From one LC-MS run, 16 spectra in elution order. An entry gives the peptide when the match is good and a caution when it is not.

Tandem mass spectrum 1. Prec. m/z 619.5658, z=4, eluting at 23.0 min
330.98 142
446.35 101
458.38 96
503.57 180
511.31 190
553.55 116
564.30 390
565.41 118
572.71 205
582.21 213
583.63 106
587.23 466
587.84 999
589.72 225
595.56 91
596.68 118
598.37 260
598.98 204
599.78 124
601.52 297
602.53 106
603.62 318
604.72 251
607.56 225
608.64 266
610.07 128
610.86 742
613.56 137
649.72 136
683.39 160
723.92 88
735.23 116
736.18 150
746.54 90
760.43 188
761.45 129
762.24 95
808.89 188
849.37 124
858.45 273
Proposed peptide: [TMT6plex]-NGYPVVEDQHTPPQTAQHAR as its M+1 isotope (confidence 80%)
Assigned peaks: [(564.30, "b3"), (582.21, "y5"), (511.31, "y4"), (760.43, "b5"), (683.39, "y6"), (565.41, "b3 iso1")]

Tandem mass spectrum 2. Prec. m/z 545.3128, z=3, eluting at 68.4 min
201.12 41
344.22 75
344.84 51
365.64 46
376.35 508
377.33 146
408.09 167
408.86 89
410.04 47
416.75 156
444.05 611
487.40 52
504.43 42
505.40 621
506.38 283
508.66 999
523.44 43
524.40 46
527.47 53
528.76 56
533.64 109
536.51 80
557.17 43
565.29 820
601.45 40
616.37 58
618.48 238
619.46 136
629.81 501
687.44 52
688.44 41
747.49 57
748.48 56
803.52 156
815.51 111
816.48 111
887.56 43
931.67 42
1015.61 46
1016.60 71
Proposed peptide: [TMT6plex]-DVTAAQAELEK[TMT6plex] as its M+1 isotope (confidence 98%)
Mods: a TMT 6/10/11-plex tag on the N-terminus and a TMT 6/10/11-plex tag on K11 | Molecular formula: C65[13C]8H123N15[15N]2O24
Assigned peaks: [(508.66, "b8 2+"), (565.29, "b9 2+"), (505.40, "y2"), (444.05, "b7 2+"), (376.35, "y1"), (629.81, "b10 2+"), (506.38, "y2 iso1"), (618.48, "y3"), (408.09, "b6 2+"), (377.33, "y1 iso1"), (815.51, "b6"), (344.22, "b5 2+"), (616.37, "b4"), (747.49, "y4"), (487.40, "y2-H2O"), (687.44, "b5"), (1015.61, "b8"), (601.45, "y3-NH3")]

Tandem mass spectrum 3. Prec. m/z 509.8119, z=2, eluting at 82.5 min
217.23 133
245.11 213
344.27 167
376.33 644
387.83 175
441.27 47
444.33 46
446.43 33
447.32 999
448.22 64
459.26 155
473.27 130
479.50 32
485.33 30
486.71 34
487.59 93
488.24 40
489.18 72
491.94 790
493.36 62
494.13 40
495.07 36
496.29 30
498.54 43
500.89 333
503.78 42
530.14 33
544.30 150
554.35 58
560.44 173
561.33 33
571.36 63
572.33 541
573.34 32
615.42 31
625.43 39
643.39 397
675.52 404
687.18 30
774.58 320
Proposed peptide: MLVDLAK[TMT6plex] (confidence 99%)
Mods: a TMT 6/10/11-plex tag on K7 | Molecular formula: C43[13C]4H84N9[15N]O12S | Mass error: -0.3 ppm
Assigned peaks: [(447.32, "y2"), (376.33, "y1"), (572.33, "b5"), (675.52, "y4"), (643.39, "b6"), (500.89, "prec-H2O 2+"), (774.58, "y5"), (245.11, "b2"), (387.83, "y5 2+"), (560.44, "y3"), (344.27, "b3"), (459.26, "b4"), (544.30, "a5"), (217.23, "a2"), (448.22, "y2 iso1"), (554.35, "b5-H2O"), (441.27, "b4-H2O"), (444.33, "y6 2+"), (625.43, "b6-H2O"), (561.33, "y3 iso1"), (573.34, "b5 iso1"), (615.42, "a6")]

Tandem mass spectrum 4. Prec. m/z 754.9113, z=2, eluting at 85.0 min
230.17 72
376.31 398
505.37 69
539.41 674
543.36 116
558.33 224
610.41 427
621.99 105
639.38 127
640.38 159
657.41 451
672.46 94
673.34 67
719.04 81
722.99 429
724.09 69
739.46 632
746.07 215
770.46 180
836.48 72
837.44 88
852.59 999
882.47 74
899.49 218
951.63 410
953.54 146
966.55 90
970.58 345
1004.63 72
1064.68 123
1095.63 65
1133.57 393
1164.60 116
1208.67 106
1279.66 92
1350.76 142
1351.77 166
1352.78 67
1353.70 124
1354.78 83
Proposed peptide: NDSQLVIEAYK[TMT6plex] (confidence 99%)
Mods: a TMT 6/10/11-plex tag on K11 | Molecular formula: C64[13C]4H110N15[15N]O22 | Mass error: -0.3 ppm
Assigned peaks: [(852.59, "y5"), (539.41, "y2"), (739.46, "y4"), (657.41, "b6"), (610.41, "y3"), (951.63, "y6"), (376.31, "y1"), (1133.57, "b10"), (970.58, "b9"), (558.33, "b5"), (899.49, "b8"), (746.07, "prec-H2O 2+"), (770.46, "b7"), (640.38, "b6-NH3 or y9 2+"), (953.54, "b9-NH3"), (639.38, "b6-H2O"), (1064.68, "y7"), (1279.66, "y9"), (882.47, "b8-NH3"), (230.17, "b2")]

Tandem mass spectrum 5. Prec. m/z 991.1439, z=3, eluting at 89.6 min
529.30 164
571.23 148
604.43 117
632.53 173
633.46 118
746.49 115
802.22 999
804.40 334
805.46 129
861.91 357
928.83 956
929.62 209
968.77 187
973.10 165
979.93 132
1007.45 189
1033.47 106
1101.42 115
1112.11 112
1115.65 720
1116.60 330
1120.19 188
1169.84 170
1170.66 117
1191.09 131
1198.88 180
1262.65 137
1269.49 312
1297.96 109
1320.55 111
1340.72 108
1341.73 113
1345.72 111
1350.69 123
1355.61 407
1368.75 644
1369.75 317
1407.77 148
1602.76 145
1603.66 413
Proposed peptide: [TMT6plex]-TGSELSPVDGPVPGQMDSGPVYHGDSR as its M+1 isotope (confidence 85%)
Mods: a TMT 6/10/11-plex tag on the N-terminus | Molecular formula: C123[13C]4H197N34[15N]O45S
Assigned peaks: [(802.22, "y15 2+"), (928.83, "y18 2+"), (1115.65, "b9"), (1368.75, "b12"), (1355.61, "b25 2+"), (861.91, "y25 3+"), (804.40, "b6"), (1116.60, "b9 iso1"), (1369.75, "b12 iso1"), (1269.49, "b23 2+"), (571.23, "y5"), (1602.76, "y15"), (805.46, "b6 iso1"), (1350.69, "b12-H2O"), (604.43, "b4"), (1320.55, "y12"), (1297.96, "b24 2+"), (1340.72, "a12")]

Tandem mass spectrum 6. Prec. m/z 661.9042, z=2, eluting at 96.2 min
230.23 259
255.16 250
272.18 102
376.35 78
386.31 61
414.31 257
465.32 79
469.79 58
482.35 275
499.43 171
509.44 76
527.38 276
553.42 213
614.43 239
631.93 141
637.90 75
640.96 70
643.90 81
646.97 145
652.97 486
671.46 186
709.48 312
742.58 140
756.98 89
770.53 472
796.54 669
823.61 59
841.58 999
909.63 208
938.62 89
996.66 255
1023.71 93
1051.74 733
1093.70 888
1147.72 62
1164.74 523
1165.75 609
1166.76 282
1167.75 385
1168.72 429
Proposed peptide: [TMT6plex]-PSLSGVAPLPR (confidence 99%)
Mods: a TMT 6/10/11-plex tag on the N-terminus | Molecular formula: C57[13C]4H104N15[15N]O16 | Mass error: +1.3 ppm
Assigned peaks: [(841.58, "b7"), (1051.74, "b9"), (796.54, "y8"), (652.97, "prec-H2O 2+"), (770.53, "b6"), (709.48, "y7"), (527.38, "b3"), (482.35, "y4"), (414.31, "b2"), (996.66, "y10"), (255.16, "y2-NH3"), (614.43, "b4"), (553.42, "y5"), (909.63, "y9"), (671.46, "b5"), (499.43, "a3"), (742.58, "a6"), (272.18, "y2"), (1023.71, "a9"), (938.62, "b8"), (465.32, "y4-NH3"), (509.44, "b3-H2O"), (386.31, "a2"), (823.61, "b7-H2O")]

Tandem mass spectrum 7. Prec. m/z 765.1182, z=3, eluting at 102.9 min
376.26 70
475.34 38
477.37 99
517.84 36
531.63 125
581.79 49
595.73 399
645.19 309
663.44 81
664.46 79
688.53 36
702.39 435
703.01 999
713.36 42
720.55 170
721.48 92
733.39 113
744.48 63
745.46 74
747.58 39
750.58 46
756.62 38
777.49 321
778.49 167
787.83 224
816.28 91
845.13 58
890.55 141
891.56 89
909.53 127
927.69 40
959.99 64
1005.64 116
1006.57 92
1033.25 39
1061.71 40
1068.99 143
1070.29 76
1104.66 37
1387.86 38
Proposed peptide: [TMT6plex]-TK[TMT6plex]PYIQVDIGGGQ[Deamidated]TK[TMT6plex] (confidence 90%)
Mods: a TMT 6/10/11-plex tag on the N-terminus, a TMT 6/10/11-plex tag on K2, deamidation on Q13 and a TMT 6/10/11-plex tag on K15 | Molecular formula: C95[13C]12H176N21[15N]3O30 | Mass error: +1.3 ppm
Assigned peaks: [(702.39, "b8 2+"), (595.73, "b6 2+"), (777.49, "y6"), (645.19, "b7 2+"), (787.83, "b10 2+"), (720.55, "y5"), (778.49, "y6 iso1"), (890.55, "y7"), (531.63, "b5 2+"), (1005.64, "y8"), (477.37, "y2"), (721.48, "y5 iso1"), (1006.57, "y8 iso1"), (816.28, "b11 2+"), (891.56, "y7 iso1"), (663.44, "y4"), (376.26, "y1"), (1061.71, "b5"), (1104.66, "y9"), (688.53, "b2")]

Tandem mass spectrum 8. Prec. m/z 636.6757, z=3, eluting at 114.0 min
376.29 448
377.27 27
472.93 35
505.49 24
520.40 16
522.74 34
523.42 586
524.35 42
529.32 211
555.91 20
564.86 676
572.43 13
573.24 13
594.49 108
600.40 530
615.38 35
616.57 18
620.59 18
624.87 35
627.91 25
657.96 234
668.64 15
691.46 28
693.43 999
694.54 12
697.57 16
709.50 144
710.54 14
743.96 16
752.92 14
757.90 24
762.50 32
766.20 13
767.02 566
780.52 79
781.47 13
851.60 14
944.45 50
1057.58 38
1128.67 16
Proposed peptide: [TMT6plex]-AQQEQ[Deamidated]ELAADAFK[TMT6plex] (confidence 35%); alternatively [TMT6plex]-AQQ[Deamidated]EQELAADAFK[TMT6plex] (confidence 30%); alternatively [TMT6plex]-AQ[Deamidated]QEQELAADAFK[TMT6plex] (confidence 30%)
Assigned peaks for the leading candidate: [(693.43, "b11 2+"), (564.86, "b8 2+"), (523.42, "y2"), (767.02, "b12 2+"), (600.40, "b9 2+"), (376.29, "y1"), (657.96, "b10 2+"), (529.32, "b7 2+ or a3"), (709.50, "y4"), (594.49, "y3"), (780.52, "y5"), (944.45, "b6"), (524.35, "y2 iso1"), (1057.58, "b7"), (472.93, "b6 2+"), (762.50, "y5-H2O"), (691.46, "y4-H2O"), (377.27, "y1 iso1"), (757.90, "b12-H2O 2+"), (505.49, "y2-H2O"), (555.91, "b8-H2O 2+"), (1128.67, "b8"), (710.54, "y4 iso1"), (781.47, "y5 iso1")]

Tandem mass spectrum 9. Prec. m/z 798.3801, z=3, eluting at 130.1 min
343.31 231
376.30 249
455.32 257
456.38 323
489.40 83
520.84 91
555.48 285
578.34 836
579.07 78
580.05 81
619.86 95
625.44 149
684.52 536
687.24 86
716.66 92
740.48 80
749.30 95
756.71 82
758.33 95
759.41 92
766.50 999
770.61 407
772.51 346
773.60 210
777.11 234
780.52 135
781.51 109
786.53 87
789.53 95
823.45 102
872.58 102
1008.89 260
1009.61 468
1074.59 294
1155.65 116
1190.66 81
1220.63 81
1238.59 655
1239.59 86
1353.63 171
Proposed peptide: [TMT6plex]-GPQLFHMDPSGTFVQ[Deamidated]C[Carbamidomethyl]DAR (confidence 90%)
Mods: a TMT 6/10/11-plex tag on the N-terminus, deamidation on Q15 and carbamidomethylation on C16 | Molecular formula: C101[13C]4H158N27[15N]O32S2 | Mass error: +1.7 ppm
Assigned peaks: [(578.34, "b8 2+"), (1238.59, "y11"), (772.51, "b5"), (1074.59, "b17 2+"), (455.32, "b6 2+"), (343.31, "y3-H2O"), (773.60, "b5 iso1"), (1353.63, "y12"), (625.44, "b4"), (1155.65, "b8"), (872.58, "b14 2+"), (619.86, "y11 2+"), (749.30, "y6"), (520.84, "b7 2+"), (1239.59, "y11 iso1"), (1220.63, "y11-H2O"), (740.48, "b12-H2O 2+")]

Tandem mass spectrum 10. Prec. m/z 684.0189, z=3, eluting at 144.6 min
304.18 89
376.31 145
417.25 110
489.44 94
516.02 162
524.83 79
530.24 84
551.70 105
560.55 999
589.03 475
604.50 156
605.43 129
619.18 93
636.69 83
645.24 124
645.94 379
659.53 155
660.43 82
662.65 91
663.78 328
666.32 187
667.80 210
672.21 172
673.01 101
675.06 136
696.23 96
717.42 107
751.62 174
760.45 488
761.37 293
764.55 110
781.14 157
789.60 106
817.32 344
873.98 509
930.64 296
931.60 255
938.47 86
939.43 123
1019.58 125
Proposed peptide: [TMT6plex]-M[Oxidation]ELEADNAGITEILER as its M+1 isotope (confidence 99%)
Mods: a TMT 6/10/11-plex tag on the N-terminus and oxidation on M1 | Molecular formula: C83[13C]4H146N21[15N]O32S
Assigned peaks: [(560.55, "b8 2+"), (760.45, "y6 or b12 2+"), (589.03, "b9 2+"), (817.32, "b13 2+"), (930.64, "y8"), (751.62, "b12-H2O 2+"), (659.53, "y5"), (417.25, "y3"), (696.23, "b11 2+"), (304.18, "y2"), (530.24, "y4"), (660.43, "y5 iso1"), (524.83, "b7 2+")]

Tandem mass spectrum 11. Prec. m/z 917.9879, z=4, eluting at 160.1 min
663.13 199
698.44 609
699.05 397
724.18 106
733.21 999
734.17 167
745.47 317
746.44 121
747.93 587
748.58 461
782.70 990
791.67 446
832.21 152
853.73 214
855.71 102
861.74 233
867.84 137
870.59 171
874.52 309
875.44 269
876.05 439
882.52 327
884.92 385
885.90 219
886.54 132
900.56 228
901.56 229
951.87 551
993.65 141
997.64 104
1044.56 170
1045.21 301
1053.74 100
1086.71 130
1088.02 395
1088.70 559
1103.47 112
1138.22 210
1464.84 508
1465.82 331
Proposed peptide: [TMT6plex]-INNAHTIGC[Carbamidomethyl]NAVSWAPAVVPGSLIDHPSGQK[TMT6plex] (confidence 90%)
Mods: a TMT 6/10/11-plex tag on the N-terminus, carbamidomethylation on C9 and a TMT 6/10/11-plex tag on K31 | Molecular formula: C156[13C]8H260N44[15N]2O47S | Mass error: -2.0 ppm
Assigned peaks: [(733.21, "y12 2+"), (782.70, "y21 3+ or y13 2+"), (698.44, "b11 2+"), (747.93, "b12 2+"), (951.87, "y17 2+"), (1464.84, "y12"), (791.67, "b13 2+"), (1088.02, "y19 2+"), (884.92, "b14 2+"), (1465.82, "y12 iso1"), (882.52, "y6"), (745.47, "y5"), (663.13, "b10 2+"), (1044.56, "y18 2+ or b18-H2O 2+"), (832.21, "y14 2+"), (993.65, "b7"), (867.84, "y15 2+"), (746.44, "y5 iso1"), (1103.47, "b19 2+"), (997.64, "y7"), (1053.74, "b18 2+")]

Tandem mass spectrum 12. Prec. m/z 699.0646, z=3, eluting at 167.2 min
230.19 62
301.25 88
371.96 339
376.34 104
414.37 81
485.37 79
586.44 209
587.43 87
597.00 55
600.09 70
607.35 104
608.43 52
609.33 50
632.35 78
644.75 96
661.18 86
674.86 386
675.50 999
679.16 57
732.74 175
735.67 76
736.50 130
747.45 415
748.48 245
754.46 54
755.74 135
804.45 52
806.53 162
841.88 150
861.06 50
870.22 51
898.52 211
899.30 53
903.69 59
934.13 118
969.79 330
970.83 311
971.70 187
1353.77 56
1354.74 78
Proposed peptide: [TMT6plex]-ALAFN[Deamidated]GVMFGDRPLK[TMT6plex] (confidence 99%)
Mods: a TMT 6/10/11-plex tag on the N-terminus, deamidation on N5 and a TMT 6/10/11-plex tag on K15 | Molecular formula: C91[13C]8H157N21[15N]2O24S | Mass error: +0.9 ppm
Assigned peaks: [(747.45, "b5"), (674.86, "y10 2+"), (371.96, "y4 2+"), (748.48, "b5 iso1"), (586.44, "y3"), (732.74, "y11 2+"), (841.88, "y13 2+"), (755.74, "b12 2+"), (376.34, "y1"), (301.25, "b1"), (587.43, "y3 iso1"), (414.37, "b2"), (485.37, "b3"), (632.35, "b4"), (903.69, "b7"), (1353.77, "b11"), (597.00, "y8 2+"), (804.45, "b6")]

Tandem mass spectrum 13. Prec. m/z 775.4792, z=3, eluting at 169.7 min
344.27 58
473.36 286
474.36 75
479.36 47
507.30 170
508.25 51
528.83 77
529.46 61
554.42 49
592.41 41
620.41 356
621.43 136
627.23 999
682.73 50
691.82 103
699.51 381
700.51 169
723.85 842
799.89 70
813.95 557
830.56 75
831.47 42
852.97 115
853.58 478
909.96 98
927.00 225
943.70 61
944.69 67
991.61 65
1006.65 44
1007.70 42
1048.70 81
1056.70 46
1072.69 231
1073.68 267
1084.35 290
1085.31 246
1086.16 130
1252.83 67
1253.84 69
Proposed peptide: [TMT6plex]-NYLPLLEPVK[TMT6plex]PEPK[TMT6plex] (confidence 99%)
Mods: a TMT 6/10/11-plex tag on the N-terminus, a TMT 6/10/11-plex tag on K10 and a TMT 6/10/11-plex tag on K14 | Molecular formula: C102[13C]12H185N20[15N]3O27 | Mass error: +1.5 ppm
Assigned peaks: [(627.23, "y7 2+"), (813.95, "b10 2+"), (699.51, "y4"), (620.41, "b3"), (473.36, "y2"), (1072.69, "b7"), (927.00, "b12 2+"), (507.30, "b2"), (700.51, "y4 iso1"), (621.43, "b3 iso1"), (852.97, "y11 2+ or b11-H2O 2+"), (691.82, "y8 2+"), (909.96, "y12 2+"), (830.56, "b5"), (474.36, "y2 iso1"), (1252.83, "y7"), (943.70, "b6"), (344.27, "b1"), (508.25, "b2 iso1"), (479.36, "a2"), (1056.70, "y5"), (831.47, "b5 iso1"), (592.41, "a3")]

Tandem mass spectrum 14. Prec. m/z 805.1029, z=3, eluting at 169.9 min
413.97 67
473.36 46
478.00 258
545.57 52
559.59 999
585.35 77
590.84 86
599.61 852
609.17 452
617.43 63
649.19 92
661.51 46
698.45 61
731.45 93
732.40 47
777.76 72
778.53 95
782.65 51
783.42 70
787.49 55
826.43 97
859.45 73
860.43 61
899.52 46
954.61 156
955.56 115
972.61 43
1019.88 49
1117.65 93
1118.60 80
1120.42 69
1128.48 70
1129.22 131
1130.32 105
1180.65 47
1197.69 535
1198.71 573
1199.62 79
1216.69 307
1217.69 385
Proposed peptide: [TMT6plex]-EPELQQYVPQLQNN[Deamidated]TILR (confidence 45%); alternatively [TMT6plex]-EPELQQYVPQLQN[Deamidated]NTILR (confidence 45%)
Assigned peaks for the leading candidate: [(559.59, "b7 2+"), (599.61, "y10 2+"), (1198.71, "b8-H2O"), (1197.69, "y10"), (1216.69, "b8"), (478.00, "b6 2+ or y8-H2O 2+"), (954.61, "b6 or y8-H2O"), (826.43, "b5"), (1117.65, "b7"), (731.45, "y6"), (649.19, "y11 2+"), (1118.60, "b7 iso1"), (585.35, "b3"), (859.45, "y7"), (617.43, "y5"), (698.45, "b4"), (732.40, "y6 iso1"), (1180.65, "y10-NH3"), (972.61, "y8")]

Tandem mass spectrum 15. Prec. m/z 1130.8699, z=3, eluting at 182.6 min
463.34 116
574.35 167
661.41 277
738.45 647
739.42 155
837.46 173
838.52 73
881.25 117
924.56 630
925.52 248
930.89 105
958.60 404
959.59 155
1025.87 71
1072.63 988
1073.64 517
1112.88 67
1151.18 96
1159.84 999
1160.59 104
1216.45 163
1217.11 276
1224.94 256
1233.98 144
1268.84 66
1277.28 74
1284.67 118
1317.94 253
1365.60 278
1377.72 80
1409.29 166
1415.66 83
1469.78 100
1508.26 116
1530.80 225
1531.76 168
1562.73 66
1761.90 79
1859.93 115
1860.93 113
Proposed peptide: [TMT6plex]-C[Carbamidomethyl]LASPSLNPGNESGFVDMC[Carbamidomethyl]SLSVC[Carbamidomethyl]DSK[TMT6plex] as its M+1 isotope (confidence 80%); alternatively [TMT6plex]-C[Carbamidomethyl]LASPSLNPGN[Deamidated]ESGFVDMC[Carbamidomethyl]SLSVC[Carbamidomethyl]DSK[TMT6plex] (confidence 15%); alternatively [TMT6plex]-C[Carbamidomethyl]LASPSLN[Deamidated]PGNESGFVDMC[Carbamidomethyl]SLSVC[Carbamidomethyl]DSK[TMT6plex] (confidence 5%)
Assigned peaks for the leading candidate: [(1159.84, "y19 2+"), (1072.63, "b8"), (738.45, "y4"), (924.56, "y6"), (1073.64, "b8 iso1"), (958.60, "b7"), (1365.60, "y23 2+"), (661.41, "b4"), (1317.94, "b23-H2O 2+"), (925.52, "y6 iso1"), (1530.80, "y11"), (837.46, "y5"), (1531.76, "y11 iso1"), (574.35, "b3"), (1216.45, "y20 2+"), (739.42, "y4 iso1"), (959.59, "b7 iso1"), (1233.98, "b21 2+"), (1284.67, "y9"), (881.25, "b15 2+"), (463.34, "y2"), (1859.93, "b16"), (1860.93, "b16 iso1"), (930.89, "b16 2+"), (1469.78, "b12"), (1415.66, "y10"), (1277.28, "b22 2+"), (838.52, "y5 iso1"), (1025.87, "y16 2+")]

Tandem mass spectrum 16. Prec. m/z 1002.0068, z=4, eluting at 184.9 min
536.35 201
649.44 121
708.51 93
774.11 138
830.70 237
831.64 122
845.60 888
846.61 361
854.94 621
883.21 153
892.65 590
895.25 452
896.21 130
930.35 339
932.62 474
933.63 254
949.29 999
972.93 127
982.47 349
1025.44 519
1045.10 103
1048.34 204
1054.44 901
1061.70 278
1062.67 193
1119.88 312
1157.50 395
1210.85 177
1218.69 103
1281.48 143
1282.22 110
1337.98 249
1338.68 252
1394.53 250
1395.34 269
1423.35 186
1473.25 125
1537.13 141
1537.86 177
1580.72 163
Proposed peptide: [TMT6plex]-ESDSPHAVTVYMLEPHSC[Carbamidomethyl]QYILGVESPVIC[Carbamidomethyl]K[TMT6plex] as its M+1 isotope (confidence 80%); alternatively [TMT6plex]-ESDSPHAVTVYMLEPHSC[Carbamidomethyl]Q[Deamidated]YILGVESPVIC[Carbamidomethyl]K[TMT6plex] (confidence 10%)
Assigned peaks for the leading candidate: [(845.60, "y5"), (932.62, "y6"), (895.25, "b14 2+"), (846.61, "y5 iso1"), (1119.88, "y27 3+"), (1061.70, "y7"), (933.63, "y6 iso1"), (1394.53, "b22 2+"), (1337.98, "b21 2+"), (830.70, "b13 2+"), (536.35, "y2"), (1062.67, "y7 iso1"), (1580.72, "b26 2+"), (1281.48, "b20 2+"), (1537.13, "b25 2+"), (774.11, "b12 2+"), (649.44, "y3"), (708.51, "b11 2+")]

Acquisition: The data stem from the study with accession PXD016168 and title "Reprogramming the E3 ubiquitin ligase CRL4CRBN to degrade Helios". The biological source of the sample is Homo sapiens. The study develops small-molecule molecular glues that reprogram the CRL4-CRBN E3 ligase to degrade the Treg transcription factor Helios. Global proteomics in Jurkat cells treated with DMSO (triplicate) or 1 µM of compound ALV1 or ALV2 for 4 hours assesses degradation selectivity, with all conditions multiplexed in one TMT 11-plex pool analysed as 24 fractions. Recorded for this sample: run type: fraction series; strain: Jurkat; material: cells; health: T-cell acute lymphoblastic leukemia cell line; time: 4 hours; tmt channels: vehicle (DMSO) x3, ALV1 1 µM, ALV2 1 µM; fraction: 24. Digested with trypsin. Run on Orbitrap Fusion Lumos, fragmented with CID. Fragment masses are of low resolution, good to about 0.5 m/z.